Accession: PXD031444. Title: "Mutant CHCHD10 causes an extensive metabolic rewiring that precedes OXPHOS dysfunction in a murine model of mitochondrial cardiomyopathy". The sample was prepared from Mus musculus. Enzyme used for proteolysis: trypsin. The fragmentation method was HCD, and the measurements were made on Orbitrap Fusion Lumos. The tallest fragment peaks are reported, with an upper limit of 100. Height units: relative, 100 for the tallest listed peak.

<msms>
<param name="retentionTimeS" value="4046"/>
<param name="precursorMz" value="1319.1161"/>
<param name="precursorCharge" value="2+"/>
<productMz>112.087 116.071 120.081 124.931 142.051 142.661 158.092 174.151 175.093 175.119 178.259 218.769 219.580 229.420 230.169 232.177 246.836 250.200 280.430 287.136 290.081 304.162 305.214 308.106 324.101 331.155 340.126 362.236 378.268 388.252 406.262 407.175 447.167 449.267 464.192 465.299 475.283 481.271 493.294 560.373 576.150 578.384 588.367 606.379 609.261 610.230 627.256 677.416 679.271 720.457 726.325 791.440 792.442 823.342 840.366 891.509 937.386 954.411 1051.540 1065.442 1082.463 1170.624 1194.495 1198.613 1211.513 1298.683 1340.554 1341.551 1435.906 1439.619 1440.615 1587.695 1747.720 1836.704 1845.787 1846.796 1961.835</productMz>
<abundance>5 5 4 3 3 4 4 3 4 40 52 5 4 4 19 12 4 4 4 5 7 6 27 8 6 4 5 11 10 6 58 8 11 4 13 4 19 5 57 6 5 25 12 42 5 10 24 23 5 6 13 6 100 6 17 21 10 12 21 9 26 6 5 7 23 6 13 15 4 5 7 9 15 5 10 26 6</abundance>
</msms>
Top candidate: (tmtpro)-TSLADVC(cam)FVEEQNNVYC(cam)ER [confident, 99%]
Mods: a TMTpro tag on the N-terminus, carbamidomethylation on C7 and carbamidomethylation on C17
Chemical formula: C105[13C]7H174N28[15N]2O39S2
Bonds covered: 18 of 18
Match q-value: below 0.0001
Source protein: LIM domain-binding protein 3 (Ldb3, Q9JKS4)
Residues: 578-596
Organism: Mus musculus
Neutral mass: 2636.218 Da
Order not fixed by the main ion series: none
Fragment ions:
112.087	immonium R-17
120.081	immonium F
158.092	y1-17
175.119	y1
287.136	y2-17
290.081	int(C(cam)E)
304.162	y2
305.214	tag ion
308.106	int(C(cam)F)
324.101	int(YC(cam))
378.268	a1
406.262	b1
407.175	int(VC(cam)F)
447.167	y3-17
464.192	y3
465.299	a2
475.283	b2-18
493.294	b2
578.384	a3
588.367	b3-18
606.379	b3
610.230	y4-17
627.256	y4
677.416	b4
726.325	y5
792.442	b5
823.342	y6-17
840.366	y6
891.509	b6
937.386	y7-17
954.411	y7
1051.540	b7
1065.442	y8-17
1082.463	y8
1194.495	y9-17
1198.613	b8
1211.513	y9
1340.554	y10
1341.551	y10 13C
1439.619	y11
1440.615	y11 13C
1845.787	y14